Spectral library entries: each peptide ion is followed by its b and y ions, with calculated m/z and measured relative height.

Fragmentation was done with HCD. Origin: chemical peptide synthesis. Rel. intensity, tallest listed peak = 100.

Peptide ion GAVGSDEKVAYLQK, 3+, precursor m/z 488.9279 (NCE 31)
129.0659 12 b2
147.1128 100 y1
228.1343 19 b3
275.1714 38 y2
388.2554 27 y3
425.2633 4 y7^2+
487.2147 4 b6
547.2980 12 y9^2+
551.3188 27 y4
590.8140 12 y10^2+
619.3248 69 y11^2+
622.3559 42 y5
721.4243 38 y6
744.3522 15 b8
849.5193 19 y7
1093.5887 12 y9

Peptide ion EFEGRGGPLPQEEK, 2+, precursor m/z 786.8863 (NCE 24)
147.1128 15 y1
276.1554 25 y2
277.1183 2 b2
405.1980 12 y3
584.3094 38 y11^2+
619.2834 10 b5
630.3093 98 y5
648.8307 12 y12^2+
649.3122 15 b12^2+
713.8335 12 b13^2+
722.3650 31 y13^2+
733.3264 4 b7
840.4462 6 y7
897.4677 8 y8
943.4632 100 b9
954.4891 8 y9
1168.5746 17 b11
1297.6172 29 b12
1426.6598 12 b13

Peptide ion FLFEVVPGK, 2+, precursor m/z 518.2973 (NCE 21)
204.1343 1 y2
261.1598 47 b2
301.1870 29 y3
388.2211 17 y7^2+
400.2554 9 y4
408.2282 5 b3
444.7631 3 y8^2+
499.3239 9 y5
537.2708 4 b4
628.3665 16 y6
636.3392 4 b5
735.4076 9 b6
775.4349 100 y7
888.5189 5 y8